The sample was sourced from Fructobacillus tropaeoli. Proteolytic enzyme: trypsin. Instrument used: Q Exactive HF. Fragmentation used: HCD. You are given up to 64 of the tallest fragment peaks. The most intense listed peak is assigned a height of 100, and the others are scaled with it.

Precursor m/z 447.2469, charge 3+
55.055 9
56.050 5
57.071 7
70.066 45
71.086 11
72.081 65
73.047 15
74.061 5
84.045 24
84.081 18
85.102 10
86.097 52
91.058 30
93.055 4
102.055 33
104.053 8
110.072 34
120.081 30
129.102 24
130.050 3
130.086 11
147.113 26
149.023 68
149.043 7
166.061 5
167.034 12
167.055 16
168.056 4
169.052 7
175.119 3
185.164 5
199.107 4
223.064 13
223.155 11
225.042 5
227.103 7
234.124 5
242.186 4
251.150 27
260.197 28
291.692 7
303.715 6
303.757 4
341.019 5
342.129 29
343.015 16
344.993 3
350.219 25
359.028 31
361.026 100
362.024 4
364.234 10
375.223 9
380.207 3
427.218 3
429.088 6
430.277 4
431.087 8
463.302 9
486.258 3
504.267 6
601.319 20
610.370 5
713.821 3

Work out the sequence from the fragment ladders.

The 3+ precursor ion, m/z 447.2469, has neutral mass 1338.719 Da.

y series, reading in from the C-terminus, initial value water plus a proton (19.018):
y1 147.113: +128.095 = K
y2 260.197: +113.084 = L/I
y3 375.223: +115.026 = D
y4 504.267: +129.044 = E
y5 601.319: +97.052 = P
Step from the final y ion to the whole peptide (MH+): 738.41 = a gap that this step does not resolve

b series (read from the N-terminus; start 1.007, a proton):
b ion 350.219: +349.212 = a gap that this step does not resolve
b ion 463.302: +113.083 = L/I
b ion 610.370: +147.068 = F

Given the precursor mass, the b ion at 610.370 and the y ion at 601.319 break bonds that are 129.04 apart: E

So far the sequence reads <gap 349.212>LFEPEDLK, with masses in place of the unread parts. L = Leu or Ile.

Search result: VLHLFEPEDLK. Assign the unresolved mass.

349.212 = VLH (calculated 349.211)
The peptide's calculated mass is 1338.718 Da.

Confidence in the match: 0.99
Peak labels:
147.113 → y_1+
74.061 → y_1++
260.197 → y_2+
375.223 → y_3+
504.267 → y_4+
601.319 → y_5+
350.219 → b_3+
463.302 → b_4+
610.370 → b_5+
129.102 → y_1-H2O+
130.086 → y_1-NH3+
242.186 → y_2-H2O+
486.258 → y_4-H2O+
185.164 → a_2+
342.129 → internal PED
364.234 → internal LHL
70.066 → Imm-P
72.081 → Imm-V
84.045 → Imm-E-H2O
84.081 → Imm-K-NH3
86.097 → Imm-L/I
102.055 → Imm-E
110.072 → Imm-H
120.081 → Imm-F